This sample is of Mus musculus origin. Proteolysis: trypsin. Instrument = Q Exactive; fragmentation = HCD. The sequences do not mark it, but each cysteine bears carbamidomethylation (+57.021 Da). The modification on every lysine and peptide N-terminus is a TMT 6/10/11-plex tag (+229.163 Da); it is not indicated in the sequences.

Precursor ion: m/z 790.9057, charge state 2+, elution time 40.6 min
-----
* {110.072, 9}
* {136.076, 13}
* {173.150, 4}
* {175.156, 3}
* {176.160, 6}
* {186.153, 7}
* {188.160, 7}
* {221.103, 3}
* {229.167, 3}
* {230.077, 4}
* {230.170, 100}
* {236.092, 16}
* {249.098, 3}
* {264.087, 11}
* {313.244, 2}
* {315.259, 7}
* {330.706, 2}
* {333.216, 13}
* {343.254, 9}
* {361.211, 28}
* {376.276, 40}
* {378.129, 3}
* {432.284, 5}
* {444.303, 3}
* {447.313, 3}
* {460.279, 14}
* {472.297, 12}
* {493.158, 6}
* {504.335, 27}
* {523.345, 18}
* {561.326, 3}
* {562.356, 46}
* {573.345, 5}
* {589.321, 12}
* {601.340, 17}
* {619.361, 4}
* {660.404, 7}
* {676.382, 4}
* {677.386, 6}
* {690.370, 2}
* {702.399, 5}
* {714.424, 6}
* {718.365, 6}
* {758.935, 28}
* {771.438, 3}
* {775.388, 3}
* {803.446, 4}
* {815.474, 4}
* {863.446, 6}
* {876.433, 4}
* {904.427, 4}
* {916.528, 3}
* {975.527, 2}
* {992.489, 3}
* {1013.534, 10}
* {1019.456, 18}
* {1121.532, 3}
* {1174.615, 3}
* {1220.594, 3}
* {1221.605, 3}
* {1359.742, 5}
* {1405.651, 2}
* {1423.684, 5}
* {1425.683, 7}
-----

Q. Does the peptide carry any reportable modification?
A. None to report.

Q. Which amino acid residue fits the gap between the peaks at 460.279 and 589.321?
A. Peak-to-peak difference 129.042; matches glutamate (E), residue mass 129.043.

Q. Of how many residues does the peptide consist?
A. Its length is 9 residues.

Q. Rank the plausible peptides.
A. MVEEGEDWK - 99%

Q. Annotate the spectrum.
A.
- whole tag, 230.170
- y(2), 562.356
- y(1), 376.276
- b(1), 361.211
- b(7), 1019.456
- b(2), 460.279
- a(1), 333.216
- b(3), 589.321
- y(5), 863.446
- b(4), 718.365
- y(3), 677.386
- a(2), 432.284
- a(6), 876.433
- b(6), 904.427
- y(6), 992.489
- y(8) isotope, 1221.605
- b(5), 775.388
- y(7), 1121.532
- a(3), 561.326
- y(8), 1220.594
- a(4), 690.370